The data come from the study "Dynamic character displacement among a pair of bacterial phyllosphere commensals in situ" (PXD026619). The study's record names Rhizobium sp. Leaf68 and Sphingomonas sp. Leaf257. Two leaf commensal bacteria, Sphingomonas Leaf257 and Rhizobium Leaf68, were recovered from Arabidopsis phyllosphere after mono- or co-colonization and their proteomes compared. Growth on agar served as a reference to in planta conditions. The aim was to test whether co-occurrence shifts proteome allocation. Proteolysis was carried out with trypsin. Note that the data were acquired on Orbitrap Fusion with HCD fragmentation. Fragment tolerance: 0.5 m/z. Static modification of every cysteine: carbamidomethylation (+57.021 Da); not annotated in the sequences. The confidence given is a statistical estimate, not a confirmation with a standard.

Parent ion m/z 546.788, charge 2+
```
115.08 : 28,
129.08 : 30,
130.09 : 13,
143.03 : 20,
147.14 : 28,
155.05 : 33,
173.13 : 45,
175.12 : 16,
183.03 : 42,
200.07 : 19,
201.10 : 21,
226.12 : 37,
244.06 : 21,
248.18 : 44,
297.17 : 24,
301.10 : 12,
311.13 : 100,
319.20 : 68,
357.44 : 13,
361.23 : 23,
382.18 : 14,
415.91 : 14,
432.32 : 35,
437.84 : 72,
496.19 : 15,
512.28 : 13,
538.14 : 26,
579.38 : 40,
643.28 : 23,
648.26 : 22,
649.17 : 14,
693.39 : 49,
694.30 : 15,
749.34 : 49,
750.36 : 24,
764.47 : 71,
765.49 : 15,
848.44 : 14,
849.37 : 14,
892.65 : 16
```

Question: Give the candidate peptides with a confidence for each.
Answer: EAQANFIATK [confident]

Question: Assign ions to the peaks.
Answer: {"129.08": "y1-H2O", "147.14": "y1", "173.13": "a2", "183.03": "b2-H2O", "201.10": "b2", "248.18": "y2", "301.10": "a3", "311.13": "b3-H2O", "319.20": "y3", "382.18": "b4-H2O", "432.32": "y4", "496.19": "b5-H2O", "538.14": "p-H2O++", "579.38": "y5", "643.28": "b6-H2O", "693.39": "y6", "694.30": "y6 M+1", "764.47": "y7", "765.49": "y7 M+1", "892.65": "y8"}

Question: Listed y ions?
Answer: y1, y2, y3, y4, y5, y6, y7 and y8.

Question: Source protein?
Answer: CDC48 family AAA ATPase (HKX05_11800, A0A7Y7URY0, Sphingomonas sanguinis), residues 533 to 542 (not unique: other genes encoding it, 4).

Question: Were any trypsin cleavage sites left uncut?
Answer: There are none.